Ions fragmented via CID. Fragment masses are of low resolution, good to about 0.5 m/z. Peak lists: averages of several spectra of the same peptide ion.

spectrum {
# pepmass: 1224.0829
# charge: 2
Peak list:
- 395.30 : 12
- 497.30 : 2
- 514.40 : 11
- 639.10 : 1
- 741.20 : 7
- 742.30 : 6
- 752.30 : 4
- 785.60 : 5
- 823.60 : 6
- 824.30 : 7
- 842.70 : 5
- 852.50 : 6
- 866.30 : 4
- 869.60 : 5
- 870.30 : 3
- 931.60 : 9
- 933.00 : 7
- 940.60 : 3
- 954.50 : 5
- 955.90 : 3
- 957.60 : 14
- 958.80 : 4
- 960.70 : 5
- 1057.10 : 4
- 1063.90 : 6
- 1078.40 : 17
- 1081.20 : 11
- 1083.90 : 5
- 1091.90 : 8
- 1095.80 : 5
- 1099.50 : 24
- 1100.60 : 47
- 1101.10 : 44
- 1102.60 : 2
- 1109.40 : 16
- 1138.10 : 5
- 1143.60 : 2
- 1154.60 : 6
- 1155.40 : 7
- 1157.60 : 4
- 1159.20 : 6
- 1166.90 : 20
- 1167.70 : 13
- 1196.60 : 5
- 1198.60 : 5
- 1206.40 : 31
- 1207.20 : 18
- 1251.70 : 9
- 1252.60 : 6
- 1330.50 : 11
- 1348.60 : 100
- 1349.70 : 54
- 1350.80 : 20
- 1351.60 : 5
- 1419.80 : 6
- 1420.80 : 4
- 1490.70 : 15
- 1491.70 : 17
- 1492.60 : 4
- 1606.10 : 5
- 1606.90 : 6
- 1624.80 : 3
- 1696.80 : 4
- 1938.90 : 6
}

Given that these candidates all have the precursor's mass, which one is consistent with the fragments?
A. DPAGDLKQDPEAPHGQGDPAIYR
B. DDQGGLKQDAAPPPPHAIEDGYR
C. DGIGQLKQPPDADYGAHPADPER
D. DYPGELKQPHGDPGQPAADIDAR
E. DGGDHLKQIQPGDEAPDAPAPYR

B: DDQGGLKQDAAPPPPHAIEDGYR. Series b and y, matched ions: 2 for A, 20 for B, 3 for C, 5 for D and 6 for E.

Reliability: very high, 99%
Assignments:
y12+ 1348.60
y12+ M+1 1349.70
b11+ 1099.50
y22++ 1166.90
y14+ M+1 1491.70
y21++ 1109.40
y14+ 1490.70
b9+ 957.60
y3+ 395.30
y12-H2O+ 1330.50
y11+ 1251.70
y17++ 931.60
b8-H2O+ 824.30
y7+ 823.60
b16-H2O+ 1606.90
y11+ M+1 1252.60
y10+ 1154.60
y13+ 1419.80
b12+ 1196.60
y13+ M+1 1420.80
y6+ 752.30
b16+ 1624.80
b9-NH3+ 940.60
y5+ 639.10